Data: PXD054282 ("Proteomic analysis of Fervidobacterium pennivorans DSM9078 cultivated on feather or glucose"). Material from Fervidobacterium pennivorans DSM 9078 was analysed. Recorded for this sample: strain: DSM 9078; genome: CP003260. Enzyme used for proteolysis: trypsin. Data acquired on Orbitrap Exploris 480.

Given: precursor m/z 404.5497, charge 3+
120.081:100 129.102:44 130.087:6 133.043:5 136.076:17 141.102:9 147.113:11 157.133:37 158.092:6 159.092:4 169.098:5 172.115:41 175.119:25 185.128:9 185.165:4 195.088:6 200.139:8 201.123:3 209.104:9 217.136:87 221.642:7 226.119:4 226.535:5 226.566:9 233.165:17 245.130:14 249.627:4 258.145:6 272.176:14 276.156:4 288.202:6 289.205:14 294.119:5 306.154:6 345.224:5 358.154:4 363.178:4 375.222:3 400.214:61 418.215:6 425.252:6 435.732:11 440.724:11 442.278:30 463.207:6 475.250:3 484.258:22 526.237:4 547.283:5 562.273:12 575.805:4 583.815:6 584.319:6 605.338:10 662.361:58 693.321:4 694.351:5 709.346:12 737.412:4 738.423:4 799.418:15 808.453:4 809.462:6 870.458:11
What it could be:
* MLPAHGYPGLR, confident
Chemical formula: C55H86N16O13S | Precursor error: -0.7 ppm | Intensity explained: 48% | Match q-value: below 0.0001 | Protein match: Hydroxylamine reductase (hcp, H9UDV4) | Location: 158-168 | Organism: Fervidobacterium pennivorans | Cleavage: one end was not made by the enzyme
Peak identities:
120.081 100 ?
129.102 44 ?
130.087 6 ?
133.043 5 ?
136.076 17 imm. Y
141.102 9 int(PA-CO)
147.113 11 ?
157.133 37 ?
158.092 6 y1-NH3
159.092 4 ?
169.098 5 int(PA)
172.115 41 ?
175.119 25 y1
185.128 9 ?
185.165 4 ?
195.088 6 int(HG)
200.139 8 ?
201.123 3 ?
209.104 9 int(AH)
217.136 87 a2
221.642 7 y4^2+
226.119 4 ?
226.535 5 ?
226.566 9 ?
233.165 17 ?
245.130 14 b2
249.627 4 ?
258.145 6 ?
272.176 14 ?
276.156 4 ?
288.202 6 y2
289.205 14 ?
294.119 5 ?
306.154 6 int(PAH)
345.224 5 y3
358.154 4 ?
363.178 4 int(PAHG)
375.222 3 ?
400.214 61 y7^2+
418.215 6 ?
425.252 6 y4-NH3
435.732 11 y8^2+
440.724 11 ?
442.278 30 y4
463.207 6 ?
475.250 3 ?
484.258 22 y9^2+
526.237 4 int(PAHGY)
547.283 5 ?
562.273 12 ?
575.805 4 ?
583.815 6 ?
584.319 6 ?
605.338 10 y5
662.361 58 y6
693.321 4 ?
694.351 5 ?
709.346 12 ?
737.412 4 ?
738.423 4 ?
799.418 15 y7
808.453 4 ?
809.462 6 ?
870.458 11 y8